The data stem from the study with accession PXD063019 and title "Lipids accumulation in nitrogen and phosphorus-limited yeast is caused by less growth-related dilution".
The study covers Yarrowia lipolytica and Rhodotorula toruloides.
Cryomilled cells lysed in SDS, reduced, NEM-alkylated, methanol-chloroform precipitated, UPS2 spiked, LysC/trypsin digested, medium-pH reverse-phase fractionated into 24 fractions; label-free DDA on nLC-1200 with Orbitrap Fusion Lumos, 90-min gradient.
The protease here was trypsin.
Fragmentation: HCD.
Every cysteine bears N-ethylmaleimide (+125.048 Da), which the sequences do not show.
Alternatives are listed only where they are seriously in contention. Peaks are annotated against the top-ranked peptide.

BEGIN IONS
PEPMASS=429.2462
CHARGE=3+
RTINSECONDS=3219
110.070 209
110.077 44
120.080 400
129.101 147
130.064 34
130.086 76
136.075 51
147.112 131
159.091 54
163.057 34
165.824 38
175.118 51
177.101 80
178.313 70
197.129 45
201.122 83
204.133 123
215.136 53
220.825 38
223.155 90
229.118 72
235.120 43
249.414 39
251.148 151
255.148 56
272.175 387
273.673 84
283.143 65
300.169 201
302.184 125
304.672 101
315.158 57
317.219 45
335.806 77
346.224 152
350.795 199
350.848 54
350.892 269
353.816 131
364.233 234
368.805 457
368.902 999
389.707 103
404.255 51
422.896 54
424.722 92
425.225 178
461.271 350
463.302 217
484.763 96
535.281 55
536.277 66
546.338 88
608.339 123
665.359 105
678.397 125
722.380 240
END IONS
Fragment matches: y1 +K = 147.11, y2 +G = 204.13, y3 +I = 317.22, y4 +S = 404.26, y5 +G = 461.27, y6 +F = 608.34, y6^2+ = 304.67, y7 +G = 665.36, y8 +G = 722.38, b2 +HI = 251.15, b3 +L = 364.23, b4 +V = 463.30, b7 +TGG = 678.40, y1-18 = 129.10, y1-17 = 130.09, b3-18 = 346.22, b5-18 = 546.34, b5-18^2+ = 273.67, b6-18^2+ = 302.18, a2 = 223.16, int. VT = 201.12, immonium H = 110.07, immonium F = 120.08
Proposed sequence: HILVTGGFGSIGK
Chance of being right: 99%
Mods: none; Calculated mass: 1284.7190 Da; Error: -1.7 ppm; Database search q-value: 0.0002